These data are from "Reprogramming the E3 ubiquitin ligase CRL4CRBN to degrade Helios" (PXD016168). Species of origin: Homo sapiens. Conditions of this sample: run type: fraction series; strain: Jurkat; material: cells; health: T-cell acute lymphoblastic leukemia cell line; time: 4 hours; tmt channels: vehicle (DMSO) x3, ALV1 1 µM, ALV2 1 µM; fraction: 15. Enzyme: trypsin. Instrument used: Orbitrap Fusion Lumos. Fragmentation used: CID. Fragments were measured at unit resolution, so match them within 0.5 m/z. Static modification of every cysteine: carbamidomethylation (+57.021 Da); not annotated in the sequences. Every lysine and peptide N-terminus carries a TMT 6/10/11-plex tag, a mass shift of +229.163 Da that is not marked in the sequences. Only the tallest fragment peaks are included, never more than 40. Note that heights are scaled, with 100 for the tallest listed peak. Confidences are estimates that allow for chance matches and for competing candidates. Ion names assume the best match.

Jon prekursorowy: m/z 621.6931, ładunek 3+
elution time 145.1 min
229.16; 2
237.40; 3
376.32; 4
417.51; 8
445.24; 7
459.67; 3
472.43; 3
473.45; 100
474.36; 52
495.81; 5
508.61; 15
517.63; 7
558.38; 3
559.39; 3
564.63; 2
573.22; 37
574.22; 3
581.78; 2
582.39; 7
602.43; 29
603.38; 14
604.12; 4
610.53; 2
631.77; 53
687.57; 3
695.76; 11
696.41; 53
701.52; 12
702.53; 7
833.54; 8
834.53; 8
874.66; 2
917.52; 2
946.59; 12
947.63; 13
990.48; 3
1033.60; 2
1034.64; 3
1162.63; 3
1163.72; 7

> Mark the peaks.
376.32 -> y_1 +K, 473.45 -> y_2 +P, 237.40 -> y_2++, 602.43 -> y_3 +E, 701.52 -> y_4 +V, 917.52 -> y_6 +SE, 558.38 -> b_3 +TLN, 833.54 -> b_5 +FQ, 946.59 -> b_6 +I, 1033.60 -> b_7 +S, 517.63 -> b_7++, 1162.63 -> b_8 +E, 581.78 -> b_8++, 631.77 -> b_9++ +V, 695.76 -> b_10++ +E, 508.61 -> b_7-H2O++, 573.22 -> b_8-H2O++, 603.38 -> y_3 isotope, 702.53 -> y_4 isotope

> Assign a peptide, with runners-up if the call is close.
* TLNFQISEVEPK, near certain, 99%

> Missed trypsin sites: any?
Count: 0.

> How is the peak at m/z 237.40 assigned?
m/z 237.40 is identified as y_2++, representing the last 2 residues (PK), charge 2+.

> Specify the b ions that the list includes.
b3, b5, b6, b7, b8, b9 and b10.